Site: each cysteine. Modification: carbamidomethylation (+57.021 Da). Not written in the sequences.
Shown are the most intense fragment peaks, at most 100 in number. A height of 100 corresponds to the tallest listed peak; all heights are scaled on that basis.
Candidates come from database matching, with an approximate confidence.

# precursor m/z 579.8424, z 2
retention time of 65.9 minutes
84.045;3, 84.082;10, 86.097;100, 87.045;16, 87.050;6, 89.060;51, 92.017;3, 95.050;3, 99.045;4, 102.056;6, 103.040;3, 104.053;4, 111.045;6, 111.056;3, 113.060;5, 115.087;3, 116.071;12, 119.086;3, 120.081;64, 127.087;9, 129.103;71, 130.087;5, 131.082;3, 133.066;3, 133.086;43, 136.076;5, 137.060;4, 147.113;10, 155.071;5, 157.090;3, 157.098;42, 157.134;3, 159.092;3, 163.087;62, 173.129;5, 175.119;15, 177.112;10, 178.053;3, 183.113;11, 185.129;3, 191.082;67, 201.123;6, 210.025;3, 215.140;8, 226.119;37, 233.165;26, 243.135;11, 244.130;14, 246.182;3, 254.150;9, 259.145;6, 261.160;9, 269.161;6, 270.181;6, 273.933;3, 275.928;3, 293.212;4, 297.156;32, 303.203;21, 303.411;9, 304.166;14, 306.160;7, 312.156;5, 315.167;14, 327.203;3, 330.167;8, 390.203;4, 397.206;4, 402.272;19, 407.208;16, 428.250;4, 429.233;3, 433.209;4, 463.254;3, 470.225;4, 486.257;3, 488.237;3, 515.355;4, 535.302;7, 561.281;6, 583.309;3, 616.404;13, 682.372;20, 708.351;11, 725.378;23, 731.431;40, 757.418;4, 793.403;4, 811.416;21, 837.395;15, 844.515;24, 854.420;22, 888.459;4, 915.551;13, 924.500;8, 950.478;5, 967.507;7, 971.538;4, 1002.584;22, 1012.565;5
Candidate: [Carbamyl]-LSAIDTIVGVK
Confidence in the match: high
Elemental formula: C51H91N13O17; Explained intensity: 40%; From protein: 4-hydroxy-tetrahydrodipicolinate synthase (dapA, A0A0S4KSB5); Protein's organism: Candidatus Nitrospira; Residues the ladder does not order: none
Identified fragments: immonium L/I (86.10), a1 (129.10), b1 (157.10), y7 (731.43), b2-H2O (226.12), b3-H2O (297.16), y8 (844.52), y10 (1002.58), y3 (303.20), y4 (402.27), b3 (315.17), b2 (244.13), y9 (915.55), y6 (616.40), y1 (147.11), immonium K-NH3 (84.08), int(IDT) (330.17), int(IVG) (270.18), int(IDT-H2O) (312.16), b10 (1012.57), y1-NH3 (130.09), b4 (428.25), y5 (515.36), y2 (246.18), int(DTIV) (429.23)

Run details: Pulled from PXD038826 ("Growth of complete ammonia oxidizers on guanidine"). Taxonomy: Candidatus Nitrospira inopinata. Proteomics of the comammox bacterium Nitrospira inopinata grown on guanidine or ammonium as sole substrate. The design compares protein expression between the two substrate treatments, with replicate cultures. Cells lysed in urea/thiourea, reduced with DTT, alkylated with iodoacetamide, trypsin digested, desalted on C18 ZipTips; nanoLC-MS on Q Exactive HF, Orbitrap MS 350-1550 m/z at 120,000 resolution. enzyme=trypsin. Acquisition: HCD on Q Exactive HF.